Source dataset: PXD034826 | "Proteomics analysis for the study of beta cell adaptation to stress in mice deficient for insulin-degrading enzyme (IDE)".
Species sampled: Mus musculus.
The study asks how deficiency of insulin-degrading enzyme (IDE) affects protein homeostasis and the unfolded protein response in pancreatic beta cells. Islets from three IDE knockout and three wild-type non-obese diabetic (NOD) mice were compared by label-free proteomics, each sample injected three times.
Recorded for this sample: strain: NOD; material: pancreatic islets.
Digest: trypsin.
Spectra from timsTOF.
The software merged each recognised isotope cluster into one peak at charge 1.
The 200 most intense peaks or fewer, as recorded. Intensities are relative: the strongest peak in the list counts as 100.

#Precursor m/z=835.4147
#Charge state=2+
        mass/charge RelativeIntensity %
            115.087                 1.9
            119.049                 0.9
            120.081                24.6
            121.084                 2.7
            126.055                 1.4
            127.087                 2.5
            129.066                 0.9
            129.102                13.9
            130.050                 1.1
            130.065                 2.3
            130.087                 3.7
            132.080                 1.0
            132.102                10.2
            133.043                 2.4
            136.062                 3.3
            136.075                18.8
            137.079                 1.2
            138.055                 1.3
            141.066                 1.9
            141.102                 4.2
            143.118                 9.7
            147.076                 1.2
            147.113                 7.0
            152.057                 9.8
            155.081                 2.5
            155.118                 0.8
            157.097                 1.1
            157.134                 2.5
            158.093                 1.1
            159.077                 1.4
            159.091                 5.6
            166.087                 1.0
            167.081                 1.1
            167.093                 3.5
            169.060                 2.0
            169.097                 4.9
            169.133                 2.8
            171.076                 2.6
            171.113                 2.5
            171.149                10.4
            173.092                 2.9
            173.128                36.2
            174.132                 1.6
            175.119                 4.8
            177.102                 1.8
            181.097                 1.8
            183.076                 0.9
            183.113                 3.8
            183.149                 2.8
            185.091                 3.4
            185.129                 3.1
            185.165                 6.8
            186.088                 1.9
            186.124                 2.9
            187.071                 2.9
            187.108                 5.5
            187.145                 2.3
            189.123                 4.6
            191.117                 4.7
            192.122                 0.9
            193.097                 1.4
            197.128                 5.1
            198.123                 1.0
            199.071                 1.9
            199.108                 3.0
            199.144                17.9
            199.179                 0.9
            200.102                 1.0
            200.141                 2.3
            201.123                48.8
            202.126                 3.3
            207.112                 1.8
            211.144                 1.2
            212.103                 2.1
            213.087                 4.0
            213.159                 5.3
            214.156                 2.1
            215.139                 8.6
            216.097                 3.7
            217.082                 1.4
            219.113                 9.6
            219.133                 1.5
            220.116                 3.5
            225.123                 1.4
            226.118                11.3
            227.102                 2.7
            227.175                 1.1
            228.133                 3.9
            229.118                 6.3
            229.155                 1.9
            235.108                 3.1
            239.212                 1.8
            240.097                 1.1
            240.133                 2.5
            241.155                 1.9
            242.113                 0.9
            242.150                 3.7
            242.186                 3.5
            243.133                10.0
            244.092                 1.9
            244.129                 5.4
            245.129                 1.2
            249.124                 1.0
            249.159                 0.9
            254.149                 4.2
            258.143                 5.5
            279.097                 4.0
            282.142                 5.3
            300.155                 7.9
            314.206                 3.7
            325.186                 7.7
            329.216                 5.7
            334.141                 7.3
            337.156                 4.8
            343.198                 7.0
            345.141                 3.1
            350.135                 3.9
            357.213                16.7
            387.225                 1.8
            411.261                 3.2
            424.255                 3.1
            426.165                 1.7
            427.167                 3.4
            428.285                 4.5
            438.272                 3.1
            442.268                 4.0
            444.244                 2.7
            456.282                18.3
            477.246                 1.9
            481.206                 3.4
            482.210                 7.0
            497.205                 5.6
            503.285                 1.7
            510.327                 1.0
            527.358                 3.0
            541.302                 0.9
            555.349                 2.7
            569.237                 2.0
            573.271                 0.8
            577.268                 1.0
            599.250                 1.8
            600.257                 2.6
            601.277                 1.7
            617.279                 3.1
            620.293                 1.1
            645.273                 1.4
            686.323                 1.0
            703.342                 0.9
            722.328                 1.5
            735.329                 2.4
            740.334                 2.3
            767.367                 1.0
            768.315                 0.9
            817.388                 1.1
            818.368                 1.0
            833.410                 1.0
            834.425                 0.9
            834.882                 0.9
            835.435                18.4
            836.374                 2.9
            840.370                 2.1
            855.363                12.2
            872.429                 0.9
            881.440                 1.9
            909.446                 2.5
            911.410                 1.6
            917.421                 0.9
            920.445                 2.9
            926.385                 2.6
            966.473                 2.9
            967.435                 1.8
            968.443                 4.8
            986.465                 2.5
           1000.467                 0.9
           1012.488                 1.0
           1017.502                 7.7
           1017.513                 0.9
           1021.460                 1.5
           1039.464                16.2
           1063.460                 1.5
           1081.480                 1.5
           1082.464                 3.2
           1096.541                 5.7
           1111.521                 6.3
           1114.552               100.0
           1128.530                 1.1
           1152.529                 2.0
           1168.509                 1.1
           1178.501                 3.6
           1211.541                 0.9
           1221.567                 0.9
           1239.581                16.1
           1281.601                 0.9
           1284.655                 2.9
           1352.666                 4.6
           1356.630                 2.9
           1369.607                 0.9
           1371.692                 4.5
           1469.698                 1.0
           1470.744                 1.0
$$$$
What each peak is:
132.102 → y1 +L
189.123 → y2 +G
1356.630 → y13
1469.698 → y14 +L
201.123 → b2 +TV
314.206 → b3 +L
909.446 → b9
1111.521 → b11 +MA
1239.581 → b12 +Q
620.293 → b12^2+
1352.666 → b13 +I
171.113 → y2-18
300.155 → y3-18
541.302 → y5-18
183.113 → b2-18
1221.567 → b12-18
173.128 → a2
174.132 → a2 isotope
202.126 → b2 isotope
Proposed sequence: TVLSANADHMAQIEGL, high
Modifications: none
Calculated mass: 1668.8141 Da
Precursor error: +0.4 ppm
Explained intensity: 17%
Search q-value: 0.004
Organism: Mus musculus
Order not fixed by the main ion series: T1-V2, S4-H9, M10-A11